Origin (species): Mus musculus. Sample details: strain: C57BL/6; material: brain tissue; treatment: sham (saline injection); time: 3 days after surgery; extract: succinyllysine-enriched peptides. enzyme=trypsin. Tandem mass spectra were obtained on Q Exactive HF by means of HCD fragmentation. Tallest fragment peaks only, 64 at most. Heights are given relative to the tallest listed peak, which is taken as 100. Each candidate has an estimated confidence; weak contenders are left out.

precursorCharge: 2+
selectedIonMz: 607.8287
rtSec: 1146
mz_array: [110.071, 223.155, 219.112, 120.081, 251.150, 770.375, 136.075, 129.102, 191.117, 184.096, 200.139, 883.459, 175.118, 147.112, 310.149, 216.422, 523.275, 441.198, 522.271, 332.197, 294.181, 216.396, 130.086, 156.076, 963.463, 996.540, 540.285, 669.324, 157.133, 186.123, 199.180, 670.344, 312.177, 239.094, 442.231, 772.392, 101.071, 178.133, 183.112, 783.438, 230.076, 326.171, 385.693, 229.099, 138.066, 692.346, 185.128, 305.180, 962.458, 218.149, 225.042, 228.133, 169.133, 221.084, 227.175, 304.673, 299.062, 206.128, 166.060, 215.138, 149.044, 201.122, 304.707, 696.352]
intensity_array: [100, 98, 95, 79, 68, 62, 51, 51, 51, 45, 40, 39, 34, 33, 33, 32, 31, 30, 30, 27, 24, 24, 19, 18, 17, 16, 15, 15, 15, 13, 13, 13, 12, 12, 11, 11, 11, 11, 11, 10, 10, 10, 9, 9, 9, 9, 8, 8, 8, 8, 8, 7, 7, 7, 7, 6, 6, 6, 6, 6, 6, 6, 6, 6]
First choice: FAILTEK[Succinyl]HR, very high
Mods: succinylation on K7 | Elemental formula: C55H87N15O16 | Calculated mass: 1213.6455 Da | Precursor mass error: -2.2 ppm | Bond coverage: 7 of 8 | From protein: Electron transfer flavoprotein-ubiquinone oxidoreductase, mitochondrial (Etfdh, Q921G7) | Species: Mus musculus | Stretches of unproven order: F1-A2
Explained peaks: 175.118: y1, 312.177: y2, 540.285: y3, 669.324: y4, 770.375: y5, 385.693: y5^2, 883.459: y6, 442.231: y6^2, 996.540: y7, 219.112: b2, 332.197: b3, 191.117: a2, 110.071: imm H, 120.081: imm F